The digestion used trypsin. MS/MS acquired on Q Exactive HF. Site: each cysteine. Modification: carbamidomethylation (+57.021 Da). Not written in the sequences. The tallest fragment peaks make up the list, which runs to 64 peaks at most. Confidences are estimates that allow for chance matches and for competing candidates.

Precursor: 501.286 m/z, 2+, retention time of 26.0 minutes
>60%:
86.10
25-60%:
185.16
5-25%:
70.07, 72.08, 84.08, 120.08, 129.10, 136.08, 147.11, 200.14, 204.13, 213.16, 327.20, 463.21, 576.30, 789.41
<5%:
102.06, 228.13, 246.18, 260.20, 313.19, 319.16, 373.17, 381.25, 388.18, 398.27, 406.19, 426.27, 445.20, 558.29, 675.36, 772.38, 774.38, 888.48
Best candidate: IVNVLGSDGK (99%)
Modified residues: none | Share of listed intensity explained: 88% | Bonds covered: 9 of 9 | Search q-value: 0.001 | Precursor neutral mass: 1000.557 Da | Order not shown by the fragments: none
Fragment matches: 72.08: immonium V, 84.08: immonium K-NH3, 86.10: immonium L/I, 129.10: y1-H2O, 147.11: y1, 185.16: a2, 204.13: y2, 213.16: b2, 313.19: VNV internal, 319.16: y3, 327.20: b3, 373.17: LGSD internal, 388.18: y4-H2O, 398.27: a4, 406.19: y4, 426.27: b4, 445.20: y5-H2O, 463.21: y5, 558.29: y6-H2O, 576.30: y6, 675.36: y7, 772.38: y8-NH3, 789.41: y8, 888.48: y9